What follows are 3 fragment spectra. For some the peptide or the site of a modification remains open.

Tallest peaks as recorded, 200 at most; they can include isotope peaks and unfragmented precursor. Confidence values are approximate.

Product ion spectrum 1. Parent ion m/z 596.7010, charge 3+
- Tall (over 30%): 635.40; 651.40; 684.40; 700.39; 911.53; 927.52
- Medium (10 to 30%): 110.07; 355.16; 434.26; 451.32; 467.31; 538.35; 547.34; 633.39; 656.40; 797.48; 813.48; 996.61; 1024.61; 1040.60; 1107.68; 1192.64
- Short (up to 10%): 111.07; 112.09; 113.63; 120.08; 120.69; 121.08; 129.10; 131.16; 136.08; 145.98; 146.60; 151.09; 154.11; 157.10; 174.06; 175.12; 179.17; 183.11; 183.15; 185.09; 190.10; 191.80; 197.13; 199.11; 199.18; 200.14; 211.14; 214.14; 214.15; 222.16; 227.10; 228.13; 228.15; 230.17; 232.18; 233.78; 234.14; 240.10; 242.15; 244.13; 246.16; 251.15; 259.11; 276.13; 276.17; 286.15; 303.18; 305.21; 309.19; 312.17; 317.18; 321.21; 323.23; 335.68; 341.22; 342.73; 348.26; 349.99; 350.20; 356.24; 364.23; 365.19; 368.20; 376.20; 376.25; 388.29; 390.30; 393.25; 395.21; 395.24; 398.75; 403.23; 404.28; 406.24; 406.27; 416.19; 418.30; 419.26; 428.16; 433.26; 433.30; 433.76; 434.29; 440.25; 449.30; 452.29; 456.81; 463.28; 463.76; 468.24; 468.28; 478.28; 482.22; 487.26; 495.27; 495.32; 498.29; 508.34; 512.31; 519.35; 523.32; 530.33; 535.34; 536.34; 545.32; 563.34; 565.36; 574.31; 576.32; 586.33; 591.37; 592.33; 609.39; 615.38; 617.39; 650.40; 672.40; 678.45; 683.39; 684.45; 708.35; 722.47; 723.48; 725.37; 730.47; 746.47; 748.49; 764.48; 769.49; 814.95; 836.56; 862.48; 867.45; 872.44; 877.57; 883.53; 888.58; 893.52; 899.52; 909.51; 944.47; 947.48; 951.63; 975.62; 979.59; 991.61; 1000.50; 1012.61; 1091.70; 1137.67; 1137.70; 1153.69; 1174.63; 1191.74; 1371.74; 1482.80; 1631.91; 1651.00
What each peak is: none made
Best match: unidentified

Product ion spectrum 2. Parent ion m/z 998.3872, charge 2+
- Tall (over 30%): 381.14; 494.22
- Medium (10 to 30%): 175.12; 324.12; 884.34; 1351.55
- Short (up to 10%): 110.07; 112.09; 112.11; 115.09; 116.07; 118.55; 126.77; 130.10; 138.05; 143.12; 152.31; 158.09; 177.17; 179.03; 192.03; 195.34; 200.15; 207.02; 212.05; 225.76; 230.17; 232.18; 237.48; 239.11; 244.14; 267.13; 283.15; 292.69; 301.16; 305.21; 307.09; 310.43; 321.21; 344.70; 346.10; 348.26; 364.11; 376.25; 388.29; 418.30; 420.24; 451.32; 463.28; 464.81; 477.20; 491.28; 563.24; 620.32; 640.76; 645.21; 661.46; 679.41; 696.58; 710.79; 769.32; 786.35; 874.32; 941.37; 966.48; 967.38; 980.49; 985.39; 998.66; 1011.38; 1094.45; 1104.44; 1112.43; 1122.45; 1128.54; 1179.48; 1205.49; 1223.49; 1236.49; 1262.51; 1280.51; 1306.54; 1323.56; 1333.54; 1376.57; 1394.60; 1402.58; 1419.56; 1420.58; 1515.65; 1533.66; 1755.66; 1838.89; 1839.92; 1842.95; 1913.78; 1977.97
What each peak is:
175.12 → y1
324.12 → y2
381.14 → y3
494.22 → y4
645.21 → y5
874.32 → y8
1011.38 → y9
1112.43 → y10
376.25 → b1
491.28 → b2
620.32 → b3
769.32 → b4
884.34 → b5
985.39 → b6
1122.45 → b7
1223.49 → b8
1280.51 → b9
640.76 → b9 2+
1351.55 → b10
158.09 → y1-NH3
307.09 → y2-NH3
364.11 → y3-NH3
477.20 → y4-NH3
967.38 → b6-H2O
1104.44 → b7-H2O
1205.49 → b8-H2O
1262.51 → b9-H2O
1333.54 → b10-H2O
348.26 → a1
463.28 → a2
1094.45 → a7
1323.56 → a10
179.03 → int(GC[+45.9877]-CO)
207.02 → int(GC[+45.9877])
239.11 → int(TH)
110.07 → Imm-H
112.09 → Imm-R-NH3
305.21 → intact tag
Best match: [+304.2071]-ADEC[+45.9877]DTHTGAC[+47.9847]LGC[+45.9877]R (confidence 40%)

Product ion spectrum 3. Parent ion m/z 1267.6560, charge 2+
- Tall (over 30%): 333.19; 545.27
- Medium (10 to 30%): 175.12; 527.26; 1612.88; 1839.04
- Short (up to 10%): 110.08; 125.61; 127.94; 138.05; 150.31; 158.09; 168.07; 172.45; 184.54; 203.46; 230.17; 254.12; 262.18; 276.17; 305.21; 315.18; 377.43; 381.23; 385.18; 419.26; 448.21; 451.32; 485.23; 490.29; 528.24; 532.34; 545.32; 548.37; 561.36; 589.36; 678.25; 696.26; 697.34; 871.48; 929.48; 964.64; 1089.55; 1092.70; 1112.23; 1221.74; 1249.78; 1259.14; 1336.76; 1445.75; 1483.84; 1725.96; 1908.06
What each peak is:
175.12 → y1
276.17 → y2
333.19 → y3
448.21 → y4
545.27 → y5
419.26 → b1
532.34 → b2
964.64 → b3
1092.70 → b4
1221.74 → b5
1336.76 → b6
1483.84 → b7
1612.88 → b8
1725.96 → b9
1839.04 → b10
158.09 → y1-NH3
315.18 → y3-H2O
527.26 → y5-H2O
528.24 → y5-NH3
561.36 → int(K[+304.2071]Q)
305.21 → intact tag
Best match: [+304.2071]-NLK[+304.2071]QEDFELLC[+45.9877]PDGTR as its M+2 isotope (confidence 90%)

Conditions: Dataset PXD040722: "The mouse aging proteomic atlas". The analysed material came from Mus musculus. Proteomic atlas of aging across eight mouse tissues (aorta, brain, heart, kidney, liver, lung, gastrocnemius muscle, abdominal skin) from male mice aged 6, 15, 24 and 30 months, with 4 biological replicates per age. Whole-tissue lysates and, for five tissues, a low-soluble protein-enriched fraction were analysed with TMT16plex labelling, so each multiplexed run combines all ages. The sample: strain: C57BL/6J; genotype: wild type; mixed in run: ages 6, 15, 24 and 30 months. Proteolytic enzyme: trypsin. Instrument for these spectra: Orbitrap Fusion Lumos.